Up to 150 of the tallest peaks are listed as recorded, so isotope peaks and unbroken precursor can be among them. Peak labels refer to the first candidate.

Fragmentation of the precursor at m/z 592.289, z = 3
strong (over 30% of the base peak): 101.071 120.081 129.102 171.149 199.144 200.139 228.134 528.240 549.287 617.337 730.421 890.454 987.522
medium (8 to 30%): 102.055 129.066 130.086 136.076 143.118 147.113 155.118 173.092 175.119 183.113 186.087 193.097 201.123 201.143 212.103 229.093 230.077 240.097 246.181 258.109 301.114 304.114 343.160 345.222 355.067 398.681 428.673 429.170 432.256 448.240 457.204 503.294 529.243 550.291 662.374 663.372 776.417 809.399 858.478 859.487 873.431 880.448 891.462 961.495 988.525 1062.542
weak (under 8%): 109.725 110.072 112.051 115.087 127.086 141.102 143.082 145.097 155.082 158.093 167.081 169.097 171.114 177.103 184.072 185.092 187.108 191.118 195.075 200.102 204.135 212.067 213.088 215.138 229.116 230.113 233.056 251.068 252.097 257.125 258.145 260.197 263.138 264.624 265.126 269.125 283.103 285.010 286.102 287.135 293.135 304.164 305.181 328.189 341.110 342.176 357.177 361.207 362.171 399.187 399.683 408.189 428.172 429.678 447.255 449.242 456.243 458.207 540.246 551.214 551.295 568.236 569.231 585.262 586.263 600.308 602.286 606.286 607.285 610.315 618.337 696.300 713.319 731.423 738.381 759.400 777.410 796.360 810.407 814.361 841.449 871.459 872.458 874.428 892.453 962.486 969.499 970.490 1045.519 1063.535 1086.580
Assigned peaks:
* 101.07 = a1
* 129.07 = b1
* 129.10 = y1-H2O
* 130.09 = y1-NH3
* 147.11 = y1
* 200.14 = a2
* 201.14 = a2+i
* 228.13 = b2
* 246.18 = y2
* 257.13 = int(AGQ)
* 269.13 = int(GQT-H2O)
* 286.10 = int(TSD-H2O)
* 287.14 = int(GQT)
* 301.11 = int(DNA)
* 304.11 = int(TSD)
* 342.18 = int(NNI)
* 343.16 = b3
* 361.21 = y3
* 448.24 = y4
* 449.24 = y4+i
* 457.20 = b4
* 458.21 = b4+i
* 528.24 = b5
* 529.24 = b5+i
* 549.29 = y5
* 550.29 = y5+i
* 551.30 = y5+2i
* 568.24 = b6-NH3
* 585.26 = b6
* 586.26 = b6+i
* 662.37 = y6
* 663.37 = y6+i
* 696.30 = b7-NH3
* 713.32 = b7
* 776.42 = y7
* 796.36 = b8-H2O
* 814.36 = b8
* 873.43 = y8-NH3
* 874.43 = y8-NH3+i
* 890.45 = y8
* 891.46 = y8+i
* 961.50 = y9
* 1045.52 = y10-NH3
* 1062.54 = y10
Match: [Carbamidomethyl]-AVDNAGQTANNITSDVK [85%]
Formula: C71H119N23O30 | Share of listed intensity explained: 44% | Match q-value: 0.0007 | From protein: Antifreeze protein (D9Q98_007846, A0A9D4THN4) | Position in protein: 249-265 | Organism: Chlorella vulgaris

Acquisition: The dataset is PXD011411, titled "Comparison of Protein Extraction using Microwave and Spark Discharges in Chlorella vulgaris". The sample material stems from Chlorella vulgaris. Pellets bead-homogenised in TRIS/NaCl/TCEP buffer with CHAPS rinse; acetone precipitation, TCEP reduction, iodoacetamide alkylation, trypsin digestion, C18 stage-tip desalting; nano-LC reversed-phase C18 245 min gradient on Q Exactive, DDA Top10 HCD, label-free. The sample: material: whole cells; treatment: spark discharge; extract: pellet; time: directly processed. Cleavage enzyme: trypsin. Acquisition details: instrument Q Exactive, fragmentation HCD.